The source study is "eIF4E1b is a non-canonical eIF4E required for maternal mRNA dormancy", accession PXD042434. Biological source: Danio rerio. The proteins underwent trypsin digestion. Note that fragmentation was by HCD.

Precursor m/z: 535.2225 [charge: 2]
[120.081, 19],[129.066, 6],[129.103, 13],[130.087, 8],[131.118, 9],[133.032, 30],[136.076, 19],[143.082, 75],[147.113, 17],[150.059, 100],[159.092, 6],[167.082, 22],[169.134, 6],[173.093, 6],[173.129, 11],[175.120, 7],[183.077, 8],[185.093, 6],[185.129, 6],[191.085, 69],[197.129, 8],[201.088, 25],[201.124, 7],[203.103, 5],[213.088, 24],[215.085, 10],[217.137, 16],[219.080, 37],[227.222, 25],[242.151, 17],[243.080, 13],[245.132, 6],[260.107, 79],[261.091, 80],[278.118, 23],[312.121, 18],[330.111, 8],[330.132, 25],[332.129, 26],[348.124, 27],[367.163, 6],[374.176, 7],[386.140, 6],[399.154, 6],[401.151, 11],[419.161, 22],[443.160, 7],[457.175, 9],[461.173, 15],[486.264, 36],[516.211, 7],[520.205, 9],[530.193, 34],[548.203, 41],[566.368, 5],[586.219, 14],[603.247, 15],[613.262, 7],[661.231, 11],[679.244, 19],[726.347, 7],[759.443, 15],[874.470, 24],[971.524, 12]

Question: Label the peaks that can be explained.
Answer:
150.059: y(1)
191.085: a(2)
219.080: b(2)
260.107: y(2)-H2O
261.091: y(2)-NH3
278.118: y(2)
312.121: internal EAE-H2O
330.111: b(3)-H2O
330.132: internal EAE
332.129: internal MEA
348.124: b(3)
374.176: y(3)-NH3
401.151: b(4)-H2O
419.161: b(4)
461.173: internal MEAE
520.205: a(5)
530.193: b(5)-H2O
548.203: b(5)
661.231: b(6)-H2O
679.244: b(6)

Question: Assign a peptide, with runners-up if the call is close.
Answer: SMEAEMIQM
Certainty: very high, 99%

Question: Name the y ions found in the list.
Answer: y1 and y2.